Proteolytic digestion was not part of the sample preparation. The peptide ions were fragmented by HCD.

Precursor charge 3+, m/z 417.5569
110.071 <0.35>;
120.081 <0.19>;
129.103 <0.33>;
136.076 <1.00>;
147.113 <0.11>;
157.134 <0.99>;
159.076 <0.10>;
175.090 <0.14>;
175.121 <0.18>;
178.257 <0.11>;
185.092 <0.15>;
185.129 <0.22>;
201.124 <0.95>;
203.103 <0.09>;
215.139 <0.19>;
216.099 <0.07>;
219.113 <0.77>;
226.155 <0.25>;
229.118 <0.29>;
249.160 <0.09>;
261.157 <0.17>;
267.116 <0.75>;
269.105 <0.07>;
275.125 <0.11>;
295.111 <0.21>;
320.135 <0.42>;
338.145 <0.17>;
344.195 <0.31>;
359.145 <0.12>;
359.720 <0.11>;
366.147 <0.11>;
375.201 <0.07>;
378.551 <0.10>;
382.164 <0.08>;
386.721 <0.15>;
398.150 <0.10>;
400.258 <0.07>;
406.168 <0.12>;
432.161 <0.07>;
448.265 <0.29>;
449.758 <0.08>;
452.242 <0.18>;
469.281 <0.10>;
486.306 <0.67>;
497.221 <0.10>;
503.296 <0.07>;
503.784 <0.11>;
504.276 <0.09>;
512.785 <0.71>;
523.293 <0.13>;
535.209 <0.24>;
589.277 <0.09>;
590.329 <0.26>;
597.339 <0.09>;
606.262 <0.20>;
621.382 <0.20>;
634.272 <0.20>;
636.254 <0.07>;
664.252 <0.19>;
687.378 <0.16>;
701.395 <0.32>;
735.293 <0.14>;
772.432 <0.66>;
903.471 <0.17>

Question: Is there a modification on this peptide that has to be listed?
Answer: Nope.

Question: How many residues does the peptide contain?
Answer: 11 amino acid residues.

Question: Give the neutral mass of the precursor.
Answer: Computed: 1249.649 Da. Method: (m/z − 1.00728) × 3.

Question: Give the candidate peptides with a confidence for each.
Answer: ALYMASQPKNK
Estimated probability: 99%

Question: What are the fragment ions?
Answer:
129.103	y1-H2O
136.076	imm. Y
147.113	y1
157.134	a2
185.129	b2
261.157	y2
366.147	internal YMA
386.721	y7^2+
452.242	y8^2+
469.281	y4-NH3
486.306	y4
597.339	y5-NH3
701.395	y6
772.432	y7
903.471	y8

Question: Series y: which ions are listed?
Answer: y1, y2, y4, y6, y7 and y8.

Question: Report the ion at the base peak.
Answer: At m/z 136.076 the ion is imm. Y, which denotes the immonium ion of tyrosine.